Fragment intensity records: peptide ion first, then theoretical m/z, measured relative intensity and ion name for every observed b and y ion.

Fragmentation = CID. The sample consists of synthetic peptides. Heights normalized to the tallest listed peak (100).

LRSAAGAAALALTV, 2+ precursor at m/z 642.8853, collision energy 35
219.13 10 y2
270.19 5 b2
314.18 3 b7 2+
332.22 5 y3
357.22 1 b3
385.22 10 b9 2+
403.26 4 y4
428.26 10 b4
441.76 12 b10 2+
477.28 23 b11 2+
499.30 7 b5
516.34 6 y5
533.82 39 b12 2+
556.32 6 b6
584.35 100 b13 2+
586.34 11 y13 2+
587.38 17 y6
627.36 19 b7
658.41 5 y7
698.39 8 b8
729.45 1 y8
769.43 10 b9
786.47 5 y9
857.51 6 y10
882.52 22 b10
928.55 2 y11
953.55 24 b11
1015.58 2 y12
1066.64 30 b12

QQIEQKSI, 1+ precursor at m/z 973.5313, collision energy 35
347.23 69 y3
370.21 7 b3
475.29 62 y4
499.25 59 b4
604.33 48 y5
627.31 41 b5
717.41 52 y6
755.40 100 b6
842.44 31 b7

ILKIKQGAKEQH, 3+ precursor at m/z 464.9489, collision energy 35
156.08 8 y1
227.18 9 b2
284.14 2 y2
335.17 2 y6 2+
355.27 3 b3
362.76 2 b6 2+
391.27 8 b7 2+
399.20 6 y7 2+
413.18 3 y3
426.79 3 b8 2+
468.35 2 b4
490.83 3 b9 2+
519.79 43 y9 2+
541.27 3 y4
555.36 16 b10 2+
583.84 100 y10 2+
596.45 2 b5
612.31 2 y5
619.39 13 b11 2+
640.38 24 y11 2+
669.33 5 y6
781.53 1 b7
797.39 2 y7

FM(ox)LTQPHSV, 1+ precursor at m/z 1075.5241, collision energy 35
342.18 4 y3
408.20 6 b3
439.23 100 y4
509.24 2 b4
567.29 7 y5
637.30 17 b5
668.34 13 y6
734.35 2 b6
781.42 18 y7
871.41 44 b7
928.46 5 y8
958.45 64 b8

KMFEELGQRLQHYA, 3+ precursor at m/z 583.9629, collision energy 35
253.12 8 y2
390.18 6 y3
482.23 1 b8 2+
486.75 2 y8 2+
518.24 2 y4
536.25 1 b4
543.30 12 y9 2+
560.28 15 b9 2+
607.82 3 y10 2+
616.83 3 b10 2+
631.32 1 y5
665.30 3 b5
672.34 8 y11 2+
680.86 11 b11 2+
745.87 57 y12 2+
749.39 93 b12 2+
778.38 1 b6
787.42 1 y6
811.39 100 y13 2+
830.92 4 b13 2+
972.50 2 y8
1232.65 3 b10

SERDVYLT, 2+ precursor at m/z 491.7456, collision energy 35
233.15 9 y2
375.67 45 b6 2+
432.22 100 b7 2+
750.34 51 b6
766.41 2 y6
863.43 25 b7

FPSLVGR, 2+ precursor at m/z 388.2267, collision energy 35
175.12 3 y1
232.14 5 y2
245.13 36 b2
266.17 2 y5 2+
314.69 100 y6 2+
331.21 23 y3
332.16 7 b3
444.29 8 y4
445.24 5 b4
531.32 68 y5
544.31 2 b5
628.38 11 y6

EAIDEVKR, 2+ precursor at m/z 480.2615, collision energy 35
323.68 10 y5 2+
380.22 40 y6 2+
402.28 20 y3
415.74 100 y7 2+
531.32 20 y4
646.35 30 y5
759.44 10 y6

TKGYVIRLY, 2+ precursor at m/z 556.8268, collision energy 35
182.08 14 y1
230.15 19 b2
287.17 3 b3
295.17 10 y2
409.75 8 b7 2+
442.26 2 y7 2+
450.23 6 b4
451.27 15 y3
466.29 44 b8 2+
506.30 10 y8 2+
549.30 9 b5
564.35 15 y4
662.39 5 b6
663.42 22 y5
818.49 18 b7
826.48 11 y6
883.50 100 y7
931.57 20 b8